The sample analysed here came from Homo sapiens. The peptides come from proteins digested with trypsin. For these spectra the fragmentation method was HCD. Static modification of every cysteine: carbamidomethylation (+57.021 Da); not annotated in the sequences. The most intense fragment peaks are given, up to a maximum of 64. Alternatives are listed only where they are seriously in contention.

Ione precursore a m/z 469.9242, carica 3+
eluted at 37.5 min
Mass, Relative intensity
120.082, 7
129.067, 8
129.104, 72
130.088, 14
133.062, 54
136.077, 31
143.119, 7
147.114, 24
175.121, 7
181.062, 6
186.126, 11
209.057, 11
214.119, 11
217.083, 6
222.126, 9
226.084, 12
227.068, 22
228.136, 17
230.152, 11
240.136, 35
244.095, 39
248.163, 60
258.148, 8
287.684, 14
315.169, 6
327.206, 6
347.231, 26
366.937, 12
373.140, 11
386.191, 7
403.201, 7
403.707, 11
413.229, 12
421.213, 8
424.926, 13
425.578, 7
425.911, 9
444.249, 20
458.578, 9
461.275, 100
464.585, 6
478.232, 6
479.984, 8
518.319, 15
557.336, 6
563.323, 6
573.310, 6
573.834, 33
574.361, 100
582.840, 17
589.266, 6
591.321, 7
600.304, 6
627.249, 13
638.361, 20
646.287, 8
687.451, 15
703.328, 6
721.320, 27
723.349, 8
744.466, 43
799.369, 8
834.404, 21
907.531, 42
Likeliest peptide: DQEKYGLLNVTK
Chance of being right: 0.99
Elemental formula: C62H102N16O21; Matched intensity: 77%; Protein match: Rho GTPase-activating protein 12 (ARHGAP12, Q8IWW6); Residues: 463-474; Stretches of unproven order: D1-Q2
Annotated peaks: 574.361 is y5, 461.275 is y4, 129.104 is y1-18, 248.163 is y2, 744.466 is y7, 907.531 is y8, 244.095 is b2, 240.136 is internal EK-18, 573.834 is y10-18^2+, 136.077 is imm Y, 721.320 is b6, 347.231 is y3, 147.114 is y1, 227.068 is b2-17, 834.404 is b7, 444.249 is y4-17, 638.361 is y11-17^2+, 582.840 is y10^2+, 228.136 is internal LN, 518.319 is y9^2+, 687.451 is y6, 130.088 is y1-17, 287.684 is y5^2+, 226.084 is b2-18, 186.126 is internal NV-28, 373.140 is b3, 214.119 is internal NV, 230.152 is y2-18, 258.148 is internal EK, 421.213 is internal EKY, 646.287 is b5-18, 403.201 is internal EKY-18, 315.169 is internal NVT, 478.232 is internal EKYG, 327.206 is internal LNV, 557.336 is y5-17